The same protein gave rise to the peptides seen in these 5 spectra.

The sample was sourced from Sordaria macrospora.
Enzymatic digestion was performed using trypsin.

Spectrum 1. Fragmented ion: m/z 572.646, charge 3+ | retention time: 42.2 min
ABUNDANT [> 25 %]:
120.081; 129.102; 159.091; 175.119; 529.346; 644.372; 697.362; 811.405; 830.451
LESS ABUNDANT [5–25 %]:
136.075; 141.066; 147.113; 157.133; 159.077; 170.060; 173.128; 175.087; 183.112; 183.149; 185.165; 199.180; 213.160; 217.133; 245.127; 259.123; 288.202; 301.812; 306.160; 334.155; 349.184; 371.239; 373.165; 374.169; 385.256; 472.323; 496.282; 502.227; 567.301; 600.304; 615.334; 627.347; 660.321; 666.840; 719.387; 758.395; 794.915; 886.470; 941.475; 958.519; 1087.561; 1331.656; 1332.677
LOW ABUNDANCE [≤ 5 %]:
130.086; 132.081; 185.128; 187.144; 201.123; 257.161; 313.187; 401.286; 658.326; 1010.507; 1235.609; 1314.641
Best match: KAGKPFEQWN[Deamidated]GALLR [0.99]
Peak assignments: 175.119: y1, 288.202: y2, 401.286: y3, 472.323: y4, 529.346: y5, 644.372: y6, 830.451: y7, 958.519: y8, 1087.561: y9, 1331.656: y11, 257.161: b3, 385.256: b4, 886.470: b8, 658.326: b12^2, 627.347: y6-NH3, 941.475: y8-NH3, 1314.641: y11-NH3, 183.112: b2-NH3, 120.081: b3-H2O^2, 157.133: internal AL-CO, 185.128: internal AL, 217.133: internal PF-CO, 245.127: internal PF, 374.169: internal PFE, 502.227: internal PFEQ, 159.091: W immonium

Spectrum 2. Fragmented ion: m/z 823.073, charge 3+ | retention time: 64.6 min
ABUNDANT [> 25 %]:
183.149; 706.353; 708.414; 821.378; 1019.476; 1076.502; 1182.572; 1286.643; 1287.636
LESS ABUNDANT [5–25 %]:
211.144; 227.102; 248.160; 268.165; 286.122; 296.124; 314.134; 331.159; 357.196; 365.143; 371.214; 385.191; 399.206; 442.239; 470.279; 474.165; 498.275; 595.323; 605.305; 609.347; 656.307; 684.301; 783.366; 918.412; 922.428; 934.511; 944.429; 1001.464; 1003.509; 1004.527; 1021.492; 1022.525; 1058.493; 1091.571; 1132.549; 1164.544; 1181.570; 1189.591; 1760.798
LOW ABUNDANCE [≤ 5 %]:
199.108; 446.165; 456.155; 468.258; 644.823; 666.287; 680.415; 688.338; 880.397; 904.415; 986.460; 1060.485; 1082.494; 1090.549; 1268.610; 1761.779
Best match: VPGMIPIPESC[Carbamidomethyl]PIGPTN[Deamidated]TYGHTK [0.98]
Peak assignments: 248.160: y2, 442.239: y4, 605.305: y5, 706.353: y6, 821.378: y7, 922.428: y8, 1019.476: y9, 1076.502: y10, 1189.591: y11, 1286.643: y12, 880.397: y16^2, 385.191: b4, 498.275: b5, 595.323: b6, 708.414: b7, 934.511: b9, 1181.570: b11, 688.338: y6-H2O, 904.415: y8-H2O, 1001.464: y9-H2O, 1058.493: y10-H2O, 1268.610: y12-H2O, 357.196: a4, 470.279: a5, 680.415: a7, 183.149: internal IP-CO, 199.108: internal PT, 211.144: internal IP, 227.102: internal PE, 268.165: internal PIG, 286.122: internal PGM, 296.124: internal PES-H2O, 314.134: internal PES, 399.206: internal PGMI, 474.165: internal PESC[Carbamidomethyl], 609.347: internal PGMIPI, 684.301: internal PIPESC[Carbamidomethyl], 1287.636: y12 isotope

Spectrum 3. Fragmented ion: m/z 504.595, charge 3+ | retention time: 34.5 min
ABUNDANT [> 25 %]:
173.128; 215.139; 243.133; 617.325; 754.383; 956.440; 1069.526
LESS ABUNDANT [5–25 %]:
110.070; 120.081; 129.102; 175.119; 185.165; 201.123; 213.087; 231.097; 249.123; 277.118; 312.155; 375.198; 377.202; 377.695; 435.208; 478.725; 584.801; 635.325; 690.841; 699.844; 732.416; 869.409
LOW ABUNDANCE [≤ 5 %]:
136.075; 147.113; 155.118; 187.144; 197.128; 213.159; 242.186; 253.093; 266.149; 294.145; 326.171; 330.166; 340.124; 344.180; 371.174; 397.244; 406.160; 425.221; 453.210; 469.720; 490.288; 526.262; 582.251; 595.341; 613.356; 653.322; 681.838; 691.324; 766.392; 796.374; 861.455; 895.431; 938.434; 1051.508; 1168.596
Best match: IETVISDHIEAER [0.99]
Peak assignments: 175.119: y1, 375.198: y3, 617.325: y5, 754.383: y6, 377.695: y6^2, 869.409: y7, 435.208: y7^2, 956.440: y8, 478.725: y8^2, 1069.526: y9, 1168.596: y10, 584.801: y10^2, 635.325: y11^2, 699.844: y12^2, 243.133: b2, 344.180: b3, 938.434: y8-H2O, 469.720: y8-H2O^2, 1051.508: y9-H2O, 526.262: y9-H2O^2, 690.841: y12-H2O^2, 326.171: b3-H2O, 215.139: a2, 173.128: internal TV-CO, 185.165: internal VI-CO, 201.123: internal TV, 213.087: internal ET-H2O, 213.159: internal VI, 231.097: internal ET, 253.093: internal DH, 312.155: internal ETV-H2O, 330.166: internal ETV, 340.124: internal SDH, 453.210: internal ISDH, 110.070: H immonium

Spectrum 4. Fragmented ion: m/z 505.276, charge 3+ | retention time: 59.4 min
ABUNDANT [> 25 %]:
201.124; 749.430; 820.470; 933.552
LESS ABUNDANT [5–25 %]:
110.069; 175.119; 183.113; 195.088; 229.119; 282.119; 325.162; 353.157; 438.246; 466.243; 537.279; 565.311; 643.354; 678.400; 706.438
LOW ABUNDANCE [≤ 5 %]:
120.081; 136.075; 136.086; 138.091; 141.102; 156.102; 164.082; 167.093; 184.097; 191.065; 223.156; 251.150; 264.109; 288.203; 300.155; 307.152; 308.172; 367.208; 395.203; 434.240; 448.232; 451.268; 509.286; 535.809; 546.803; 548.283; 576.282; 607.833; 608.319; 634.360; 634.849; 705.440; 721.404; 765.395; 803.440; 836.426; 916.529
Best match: DLASGHLAALNYLR [0.99]
Peak assignments: 175.119: y1, 288.203: y2, 451.268: y3, 565.311: y4, 678.400: y5, 749.430: y6, 820.470: y7, 933.552: y8, 535.809: y9^2, 607.833: y11^2, 643.354: y12^2, 229.119: b2, 300.155: b3, 765.395: b8, 836.426: b9, 434.240: y3-NH3, 548.283: y4-NH3, 803.440: y7-NH3, 916.529: y8-NH3, 201.124: a2, 167.093: internal GH-CO, 195.088: internal GH, 223.156: internal HL-CO, 251.150: internal HL, 264.109: internal SGH-H2O, 282.119: internal SGH, 308.172: internal GHL, 353.157: internal ASGH, 395.203: internal SGHL, 110.069: H immonium, 136.075: Y immonium

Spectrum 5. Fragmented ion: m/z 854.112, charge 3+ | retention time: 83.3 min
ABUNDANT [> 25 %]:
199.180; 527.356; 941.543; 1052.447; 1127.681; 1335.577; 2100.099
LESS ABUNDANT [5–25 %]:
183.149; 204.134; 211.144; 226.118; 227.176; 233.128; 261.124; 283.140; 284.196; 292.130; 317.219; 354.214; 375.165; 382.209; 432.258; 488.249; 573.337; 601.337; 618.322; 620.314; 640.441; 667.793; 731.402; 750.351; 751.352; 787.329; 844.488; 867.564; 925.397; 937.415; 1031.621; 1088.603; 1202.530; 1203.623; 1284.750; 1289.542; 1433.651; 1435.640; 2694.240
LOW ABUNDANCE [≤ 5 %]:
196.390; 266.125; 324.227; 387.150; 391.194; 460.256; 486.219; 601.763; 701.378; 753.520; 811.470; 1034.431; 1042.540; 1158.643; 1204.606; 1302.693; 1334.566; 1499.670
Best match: GAHPSGIMGEDPQGVPYNLLPLLGK [0.99]
Peak assignments: 204.134: y2, 317.219: y3, 527.356: y5, 640.441: y6, 753.520: y7, 867.564: y8, 1127.681: y10, 266.125: b3, 620.314: b7, 751.352: b8, 937.415: b10, 1052.447: b11, 1334.566: b14, 667.793: b14^2, 1433.651: b15, 1034.431: b11-H2O, 283.140: internal PQG, 284.196: internal LLG, 324.227: internal LLP, 375.165: internal PYN, 382.209: internal PQGV, 391.194: internal YNL, 488.249: internal PYNL, 601.337: internal PYNLL

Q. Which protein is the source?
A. UDP-glucose 4-epimerase (SMACR_01166, A0A8S8ZHJ5).

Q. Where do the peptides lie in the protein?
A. VPGMIPIPESCPIGPTNTYGHTK (138-160), IETVISDHIEAER (163-175), KAGKPFEQWNGALLR (180-194), GAHPSGIMGEDPQGVPYNLLPLLGK (200-224), DLASGHLAALNYLR (256-269).

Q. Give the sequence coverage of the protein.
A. 90 of 375 residues (24%).